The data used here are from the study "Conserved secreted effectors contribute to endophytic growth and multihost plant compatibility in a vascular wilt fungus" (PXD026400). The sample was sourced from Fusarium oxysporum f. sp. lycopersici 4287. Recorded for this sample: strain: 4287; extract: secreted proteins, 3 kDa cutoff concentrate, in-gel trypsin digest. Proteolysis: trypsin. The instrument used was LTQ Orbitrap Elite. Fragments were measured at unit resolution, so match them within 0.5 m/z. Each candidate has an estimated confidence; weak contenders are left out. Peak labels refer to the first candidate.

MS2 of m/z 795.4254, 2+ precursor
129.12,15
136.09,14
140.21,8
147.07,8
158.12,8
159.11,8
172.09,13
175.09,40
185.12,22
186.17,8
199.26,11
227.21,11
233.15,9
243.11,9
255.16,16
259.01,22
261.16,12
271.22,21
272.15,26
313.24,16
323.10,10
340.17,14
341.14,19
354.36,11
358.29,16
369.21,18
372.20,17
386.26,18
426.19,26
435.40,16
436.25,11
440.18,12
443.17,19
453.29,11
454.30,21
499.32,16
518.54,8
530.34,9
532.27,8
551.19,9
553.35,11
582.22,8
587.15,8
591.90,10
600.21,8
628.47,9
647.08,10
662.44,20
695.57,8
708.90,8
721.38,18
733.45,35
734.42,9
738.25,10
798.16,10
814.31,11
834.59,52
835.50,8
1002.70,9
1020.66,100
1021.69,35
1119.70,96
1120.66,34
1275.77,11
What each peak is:
- imm. Y, 136.09
- y1-17, 158.12
- imm. W, 159.11
- y1, 175.09
- y2-17, 255.16
- y2, 272.15
- y3-17, 369.21
- b4, 372.20
- y3, 386.26
- b5-18, 453.29
- b5-17, 454.30
- y4, 499.32
- b6-17, 553.35
- y5, 662.44
- y12^2, 695.57
- y6, 733.45
- y6 M+1, 734.42
- y7, 834.59
- y7 M+1, 835.50
- y8, 1020.66
- y8 M+1, 1021.69
- y9, 1119.70
- y9 M+1, 1120.66
- y11, 1275.77
Sequences that fit:
  LSNGVVWTAYINPR (very strong)
Mods: none
Molecular formula: C73H112N20O20
Theoretical neutral mass: 1588.8362 Da
Bonds covered: 12 of 13
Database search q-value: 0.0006
Protein match: Uncharacterized protein (FOXG_07675, A0A0J9V1F0)
Location: 196-209
Organism: Fusarium oxysporum
Order taken from the database: L1-S2